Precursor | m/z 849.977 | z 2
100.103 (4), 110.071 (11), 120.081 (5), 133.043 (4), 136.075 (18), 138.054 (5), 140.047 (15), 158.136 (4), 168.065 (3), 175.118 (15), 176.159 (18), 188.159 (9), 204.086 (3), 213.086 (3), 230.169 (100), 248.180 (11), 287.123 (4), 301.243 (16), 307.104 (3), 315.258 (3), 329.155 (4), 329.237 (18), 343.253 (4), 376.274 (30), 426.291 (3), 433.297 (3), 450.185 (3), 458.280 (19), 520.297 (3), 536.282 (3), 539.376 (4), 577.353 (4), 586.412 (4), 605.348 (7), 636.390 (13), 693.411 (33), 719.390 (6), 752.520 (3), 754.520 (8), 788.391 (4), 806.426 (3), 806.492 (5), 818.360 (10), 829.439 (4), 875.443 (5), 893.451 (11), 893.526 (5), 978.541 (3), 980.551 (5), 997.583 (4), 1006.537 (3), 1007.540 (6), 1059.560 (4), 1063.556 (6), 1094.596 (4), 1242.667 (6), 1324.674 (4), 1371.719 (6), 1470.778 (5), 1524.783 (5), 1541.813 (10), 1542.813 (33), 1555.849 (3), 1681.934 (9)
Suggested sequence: (+229.16)-VEFNSSIGPYK(+229.16)
Conf.: 0.99
Modified residues: a TMT 6/10/11-plex tag on the N-terminus and a TMT 6/10/11-plex tag on K11; Share of listed intensity explained: 54%; Observed mass: 1697.939 Da; Order not shown by the fragments: P9-Y10
Peak identities: 376.274 [y1], 636.390 [y3], 693.411 [y4], 806.492 [y5], 893.526 [y6], 980.551 [y7], 1094.596 [y8], 329.237 [b1], 458.280 [b2], 605.348 [b3], 719.390 [b4], 806.426 [b5], 893.451 [b6], 1006.537 [b7], 1063.556 [b8], 875.443 [b6-H2O], 301.243 [a1], 577.353 [a3], 978.541 [a7], 120.081 [imm F], 136.075 [imm Y], 230.169 [whole tag]

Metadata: The sample was prepared from Nematostella vectensis. Proteolysis: trypsin. The instrument was Q Exactive.